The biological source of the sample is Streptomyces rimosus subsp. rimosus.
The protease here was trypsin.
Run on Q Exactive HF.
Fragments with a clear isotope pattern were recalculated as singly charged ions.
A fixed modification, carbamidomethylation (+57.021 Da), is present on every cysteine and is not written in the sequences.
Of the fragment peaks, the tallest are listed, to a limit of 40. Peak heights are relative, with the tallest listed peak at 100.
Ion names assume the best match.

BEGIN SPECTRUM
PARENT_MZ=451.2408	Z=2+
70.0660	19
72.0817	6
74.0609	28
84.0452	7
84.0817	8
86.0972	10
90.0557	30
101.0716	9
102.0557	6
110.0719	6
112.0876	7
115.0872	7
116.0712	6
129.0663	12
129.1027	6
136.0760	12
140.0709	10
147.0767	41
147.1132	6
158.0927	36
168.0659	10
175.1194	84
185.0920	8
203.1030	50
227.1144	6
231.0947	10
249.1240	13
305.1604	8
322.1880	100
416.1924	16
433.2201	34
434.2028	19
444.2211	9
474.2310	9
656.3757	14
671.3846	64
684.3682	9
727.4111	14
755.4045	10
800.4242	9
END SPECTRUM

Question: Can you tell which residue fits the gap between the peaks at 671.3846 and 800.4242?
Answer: Observed difference: 129.0396. Matching residue: glutamate (E). Residue mass: 129.0426.

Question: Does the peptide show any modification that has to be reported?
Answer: No, nothing to report.

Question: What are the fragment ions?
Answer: 90.0557 -> y1, 147.0767 -> y2, 671.3846 -> y7, 800.4242 -> y8, 231.0947 -> b2, 474.2310 -> b4, 684.3682 -> b6, 755.4045 -> b7, 129.0663 -> y2-H2O, 74.0609 -> a1, 203.1030 -> a2, 656.3757 -> a6, 727.4111 -> a7, 70.0660 -> P immonium, 84.0452 -> E-H2O immonium, 86.0972 -> L/I immonium, 102.0557 -> E immonium, 112.0876 -> R-NH3 immonium

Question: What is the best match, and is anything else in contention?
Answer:
* TESRPLAGA (99%)

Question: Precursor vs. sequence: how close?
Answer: Using the theoretical m/z of 451.2405, one obtains an error of +0.6 ppm.